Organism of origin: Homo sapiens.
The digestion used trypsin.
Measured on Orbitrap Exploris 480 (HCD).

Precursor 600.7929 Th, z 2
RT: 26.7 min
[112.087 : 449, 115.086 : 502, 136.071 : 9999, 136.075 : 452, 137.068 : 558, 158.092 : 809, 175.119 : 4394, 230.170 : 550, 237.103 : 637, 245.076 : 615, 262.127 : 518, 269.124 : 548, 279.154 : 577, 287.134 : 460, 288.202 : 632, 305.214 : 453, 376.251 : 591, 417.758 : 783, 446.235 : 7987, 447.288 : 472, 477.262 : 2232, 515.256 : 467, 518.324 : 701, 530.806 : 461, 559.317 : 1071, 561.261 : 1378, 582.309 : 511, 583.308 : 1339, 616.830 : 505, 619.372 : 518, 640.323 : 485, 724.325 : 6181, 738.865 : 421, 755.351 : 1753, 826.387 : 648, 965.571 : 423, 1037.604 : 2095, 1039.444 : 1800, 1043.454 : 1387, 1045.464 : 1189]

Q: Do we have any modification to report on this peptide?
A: Yes. The peptide carries the following: a TMTpro tag on the N-terminus, deamidation on N2 and deamidation on Q7.

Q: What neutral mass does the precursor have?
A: A neutral mass of 1199.571 Da follows from (m/z − 1.00728) × 2.

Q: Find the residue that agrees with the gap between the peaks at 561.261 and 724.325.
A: Between the peaks lies a gap of 163.064, matching tyrosine (Y), for which the residue mass is 163.063.

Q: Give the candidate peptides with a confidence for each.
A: [TMTpro]-GN[Deamidated]YDAAQ[Deamidated]R
Confidence: 0.99

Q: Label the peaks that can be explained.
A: 112.087 (imm R-NH3); 136.075 (imm Y); 158.092 (y1-NH3); 175.119 (y1); 287.134 (y2-NH3); 305.214 (intact tag); 446.235 (y4); 477.262 (b2); 561.261 (y5); 640.323 (b3); 724.325 (y6); 755.351 (b4); 826.387 (b5)

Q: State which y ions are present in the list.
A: y1, y4, y5 and y6.

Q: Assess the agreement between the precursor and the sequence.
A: A theoretical m/z of 600.7944 puts the error at -2.6 ppm.

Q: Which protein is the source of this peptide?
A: Serum amyloid A-4 protein (SAA4, P35542), residues 58 to 65.

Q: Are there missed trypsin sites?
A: Missed sites: 0.